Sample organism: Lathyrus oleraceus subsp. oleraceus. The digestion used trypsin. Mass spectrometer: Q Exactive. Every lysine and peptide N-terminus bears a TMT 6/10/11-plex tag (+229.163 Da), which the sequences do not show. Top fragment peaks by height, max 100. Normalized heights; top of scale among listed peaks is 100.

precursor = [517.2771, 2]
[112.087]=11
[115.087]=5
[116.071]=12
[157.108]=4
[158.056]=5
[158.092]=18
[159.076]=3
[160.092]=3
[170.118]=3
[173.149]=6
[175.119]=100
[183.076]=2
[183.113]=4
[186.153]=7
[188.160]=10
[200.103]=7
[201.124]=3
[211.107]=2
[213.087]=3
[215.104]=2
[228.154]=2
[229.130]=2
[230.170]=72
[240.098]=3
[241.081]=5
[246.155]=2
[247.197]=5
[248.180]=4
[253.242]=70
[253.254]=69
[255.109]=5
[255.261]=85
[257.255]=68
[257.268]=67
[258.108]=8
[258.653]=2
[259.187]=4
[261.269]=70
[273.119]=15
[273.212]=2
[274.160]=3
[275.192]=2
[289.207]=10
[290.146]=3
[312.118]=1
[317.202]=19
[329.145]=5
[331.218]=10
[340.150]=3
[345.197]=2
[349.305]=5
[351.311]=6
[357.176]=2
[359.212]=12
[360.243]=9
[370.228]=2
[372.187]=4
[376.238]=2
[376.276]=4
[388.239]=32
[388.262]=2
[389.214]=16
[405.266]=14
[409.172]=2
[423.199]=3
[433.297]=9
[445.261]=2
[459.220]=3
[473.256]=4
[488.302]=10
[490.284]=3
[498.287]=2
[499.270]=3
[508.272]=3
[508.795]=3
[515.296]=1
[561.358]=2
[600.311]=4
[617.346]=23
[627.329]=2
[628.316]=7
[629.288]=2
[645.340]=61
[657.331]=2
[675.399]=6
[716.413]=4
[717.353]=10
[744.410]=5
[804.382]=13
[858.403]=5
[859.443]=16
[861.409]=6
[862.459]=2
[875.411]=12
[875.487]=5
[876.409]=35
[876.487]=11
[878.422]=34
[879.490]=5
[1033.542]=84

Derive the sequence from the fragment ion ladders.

The precursor at m/z 517.2771, charge 2+, has a neutral mass of 1032.540 Da.

Take water plus a proton (19.018) as the start and read the y series from the C-terminus:
y1 175.119: +156.101 = R
y2 290.146: +115.027 = D
y3 389.214: +99.068 = V
y(n) 717.353: +328.139 = an unresolved gap
The gap from the last y ion to the whole peptide (MH+) is 316.19, which corresponds to S with the terminal +229.16

We read the b series from the N-terminus, starting from a proton (1.007):
b1 317.202: +316.195 = S with the terminal +229.16
b2 388.239: +71.037 = A
b4 645.340: +257.101 = a gap that could be A + W, or E + Q
b5 744.410: +99.070 = V
b6 859.443: +115.033 = D
Whole peptide (MH+, less water) minus the last b ion: 156.09 = R

Putting the steps together: SA(257.101 Da)VDR. This is not a full sequence.

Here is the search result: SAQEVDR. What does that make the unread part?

- QE: calculated 257.101, observed 257.101
The peptide's calculated mass is 1032.540 Da.

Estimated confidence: strong
Fragment matches: imm. R-17 (112.087); y1-18 (157.108); y1-17 (158.092); y1 (175.119); cleaved tag (230.170); y2-17 (273.119); a1 (289.207); y2 (290.146); b1 (317.202); AQE internal (329.145); QEV internal (357.176); a2 (360.243); b2-18 (370.228); y3-17 (372.187); b2 (388.239); y3 (389.214); a3 (488.302); b3-18 (498.287); b3-17 (499.270); precursor-18^2 (508.272); a4 (617.346); b4-18 (627.329); b4-17 (628.316); y5-17 (629.288); b4 (645.340); a5 (716.413); y6 (717.353); b5 (744.410); b6 (859.443); precursor (1033.542)